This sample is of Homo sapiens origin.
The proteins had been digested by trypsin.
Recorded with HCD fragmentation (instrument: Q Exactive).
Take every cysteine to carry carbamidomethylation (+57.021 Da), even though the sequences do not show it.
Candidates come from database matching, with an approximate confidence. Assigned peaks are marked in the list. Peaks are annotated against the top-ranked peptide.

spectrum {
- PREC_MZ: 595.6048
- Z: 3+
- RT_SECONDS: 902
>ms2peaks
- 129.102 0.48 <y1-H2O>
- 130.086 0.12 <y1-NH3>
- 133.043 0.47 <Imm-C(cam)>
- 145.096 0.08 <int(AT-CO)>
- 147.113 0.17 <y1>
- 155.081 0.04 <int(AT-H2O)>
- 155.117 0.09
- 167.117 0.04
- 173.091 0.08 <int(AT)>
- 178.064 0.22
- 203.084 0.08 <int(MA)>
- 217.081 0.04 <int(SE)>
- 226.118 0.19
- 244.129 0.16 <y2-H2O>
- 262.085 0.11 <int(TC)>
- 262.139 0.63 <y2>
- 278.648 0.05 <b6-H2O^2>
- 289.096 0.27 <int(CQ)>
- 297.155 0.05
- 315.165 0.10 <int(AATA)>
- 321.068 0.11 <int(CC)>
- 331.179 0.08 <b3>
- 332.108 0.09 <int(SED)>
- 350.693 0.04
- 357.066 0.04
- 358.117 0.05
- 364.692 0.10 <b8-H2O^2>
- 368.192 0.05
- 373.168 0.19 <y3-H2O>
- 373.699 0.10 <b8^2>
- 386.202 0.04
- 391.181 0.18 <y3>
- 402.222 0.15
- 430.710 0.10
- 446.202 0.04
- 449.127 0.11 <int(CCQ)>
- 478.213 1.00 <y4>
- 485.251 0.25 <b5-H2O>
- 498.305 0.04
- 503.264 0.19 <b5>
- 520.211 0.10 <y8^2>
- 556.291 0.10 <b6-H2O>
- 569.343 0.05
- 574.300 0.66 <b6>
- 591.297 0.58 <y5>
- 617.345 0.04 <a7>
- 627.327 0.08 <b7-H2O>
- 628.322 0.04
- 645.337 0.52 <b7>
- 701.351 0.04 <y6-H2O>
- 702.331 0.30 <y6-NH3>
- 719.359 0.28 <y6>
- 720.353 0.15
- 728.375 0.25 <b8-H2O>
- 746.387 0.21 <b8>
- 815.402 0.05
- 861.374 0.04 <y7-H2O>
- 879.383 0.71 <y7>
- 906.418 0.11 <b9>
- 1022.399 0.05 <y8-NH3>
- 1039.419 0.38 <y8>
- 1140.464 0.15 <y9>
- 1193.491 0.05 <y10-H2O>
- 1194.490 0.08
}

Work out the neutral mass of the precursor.
Neutral mass: 1783.793 Da; formula: (m/z − 1.00728) × 3.

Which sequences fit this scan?
KMAATAATCCQLSEDK
Est. probability: 0.99

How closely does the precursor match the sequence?
Calculated m/z 595.6040 implies an error of +1.3 ppm.

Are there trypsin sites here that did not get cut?
Missed sites: 1, after K1.

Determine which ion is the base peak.
Identity of m/z 478.213: y4 - the last 4 residues (SEDK), charge 1+.